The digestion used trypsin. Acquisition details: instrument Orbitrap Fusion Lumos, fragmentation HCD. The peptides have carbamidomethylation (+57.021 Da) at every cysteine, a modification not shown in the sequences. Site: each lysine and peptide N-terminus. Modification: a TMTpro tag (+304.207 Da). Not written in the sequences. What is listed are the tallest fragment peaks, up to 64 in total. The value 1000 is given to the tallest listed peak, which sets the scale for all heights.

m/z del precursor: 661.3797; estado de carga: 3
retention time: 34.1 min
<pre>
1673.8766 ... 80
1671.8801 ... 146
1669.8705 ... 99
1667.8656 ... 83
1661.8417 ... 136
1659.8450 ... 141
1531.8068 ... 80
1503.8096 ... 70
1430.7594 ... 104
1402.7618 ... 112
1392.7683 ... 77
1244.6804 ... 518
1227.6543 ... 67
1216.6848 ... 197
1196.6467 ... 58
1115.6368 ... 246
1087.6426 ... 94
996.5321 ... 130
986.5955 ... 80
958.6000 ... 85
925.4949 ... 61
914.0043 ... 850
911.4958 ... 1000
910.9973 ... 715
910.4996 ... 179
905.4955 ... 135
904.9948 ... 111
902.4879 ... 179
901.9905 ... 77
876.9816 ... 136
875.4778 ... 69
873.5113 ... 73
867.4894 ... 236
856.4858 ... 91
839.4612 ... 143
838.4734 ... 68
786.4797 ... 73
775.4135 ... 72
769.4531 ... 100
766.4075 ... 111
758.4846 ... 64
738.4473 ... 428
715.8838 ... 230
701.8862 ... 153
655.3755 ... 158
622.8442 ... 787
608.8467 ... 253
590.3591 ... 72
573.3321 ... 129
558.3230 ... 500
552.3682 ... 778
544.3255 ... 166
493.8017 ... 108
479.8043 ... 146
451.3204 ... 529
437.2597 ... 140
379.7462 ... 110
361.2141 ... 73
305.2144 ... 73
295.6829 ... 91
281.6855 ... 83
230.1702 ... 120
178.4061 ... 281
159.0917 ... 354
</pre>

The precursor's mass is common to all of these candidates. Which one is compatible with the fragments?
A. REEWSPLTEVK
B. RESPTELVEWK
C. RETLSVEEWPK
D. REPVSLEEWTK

Candidate D: REPVSLEEWTK.

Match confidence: firm
Peak labels:
  622.8442 b8^2+
  552.3682 y2
  451.3204 y1
  1244.6804 b8
  558.3230 b7^2+
  738.4473 y3
  159.0917 imm(W)
  1115.6368 b7
  867.4894 y4
  715.8838 b9^2+
  1216.6848 a8
  655.3755 precursor-H2O^3+
  437.2597 b5^2+
  996.5321 y5
  573.3321 b2-NH3
  1402.7618 a9
  766.4075 b10^2+
  493.8017 b6^2+
  1430.7594 b9
  769.4531 b4-NH3
  1087.6426 a7
  856.4858 b5-NH3
  295.6829 b2^2+
  958.6000 a6
  986.5955 b6
  1531.8068 b10
  1392.7683 y9
  786.4797 b4
  305.2144 cleaved tag
  873.5113 b5
  361.2141 y3-NH3^2+
  590.3591 b2
  1503.8096 y10-H2O
  1227.6543 b8-NH3
  758.4846 a4
  1196.6467 y7